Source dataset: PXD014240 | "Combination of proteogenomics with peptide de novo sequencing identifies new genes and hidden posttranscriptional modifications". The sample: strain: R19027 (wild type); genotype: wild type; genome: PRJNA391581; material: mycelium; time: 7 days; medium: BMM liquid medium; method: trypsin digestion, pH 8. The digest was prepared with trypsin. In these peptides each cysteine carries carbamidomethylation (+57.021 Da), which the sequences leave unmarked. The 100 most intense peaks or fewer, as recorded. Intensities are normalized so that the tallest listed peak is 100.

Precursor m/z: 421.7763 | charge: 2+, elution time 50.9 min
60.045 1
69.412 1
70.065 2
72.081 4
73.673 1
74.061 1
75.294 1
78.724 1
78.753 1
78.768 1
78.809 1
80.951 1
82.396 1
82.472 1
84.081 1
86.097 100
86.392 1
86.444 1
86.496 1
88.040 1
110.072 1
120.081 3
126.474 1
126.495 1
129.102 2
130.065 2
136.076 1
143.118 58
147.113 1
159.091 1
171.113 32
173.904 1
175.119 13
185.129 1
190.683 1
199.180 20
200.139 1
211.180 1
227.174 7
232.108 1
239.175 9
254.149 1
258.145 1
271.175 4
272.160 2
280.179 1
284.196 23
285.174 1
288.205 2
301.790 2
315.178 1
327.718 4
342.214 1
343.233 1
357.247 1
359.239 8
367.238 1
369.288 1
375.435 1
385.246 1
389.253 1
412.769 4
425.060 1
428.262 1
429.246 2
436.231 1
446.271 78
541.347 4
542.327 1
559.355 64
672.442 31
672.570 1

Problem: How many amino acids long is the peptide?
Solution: 8 residues.

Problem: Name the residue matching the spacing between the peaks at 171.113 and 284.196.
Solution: The gap amounts to 113.083; the matching residue is leucine or isoleucine (L/I) at residue mass 113.084.

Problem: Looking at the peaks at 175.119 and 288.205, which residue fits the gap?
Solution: Taking the difference yields 113.086, in agreement with leucine or isoleucine (L/I), residue mass 113.084.

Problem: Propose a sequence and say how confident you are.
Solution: GLLLSAIR
Assignment confidence: confident

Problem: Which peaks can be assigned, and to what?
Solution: 60.05 -> Imm-S; 86.10 -> Imm-L/I; 143.12 -> a2; 171.11 -> b2; 175.12 -> y1; 185.13 -> int(AI); 199.18 -> int(LL-CO); 227.17 -> int(LL); 254.15 -> int(LSA-H2O); 271.18 -> y2-NH3; 272.16 -> int(LSA); 280.18 -> y5 2+; 284.20 -> b3; 288.21 -> y2; 327.72 -> y6-H2O 2+; 342.21 -> y3-NH3; 359.24 -> y3; 385.25 -> int(LLSA); 412.77 -> precursor-H2O 2+; 428.26 -> y4-H2O; 429.25 -> y4-NH3; 446.27 -> y4; 541.35 -> y5-H2O; 542.33 -> y5-NH3; 559.36 -> y5; 672.44 -> y6

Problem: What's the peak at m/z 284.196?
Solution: m/z: 284.196 | Ion: b3 | Description: the first 3 residues (GLL), charge 1+

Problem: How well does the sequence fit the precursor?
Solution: m/z (calc) = 421.7765; error = -0.6 ppm.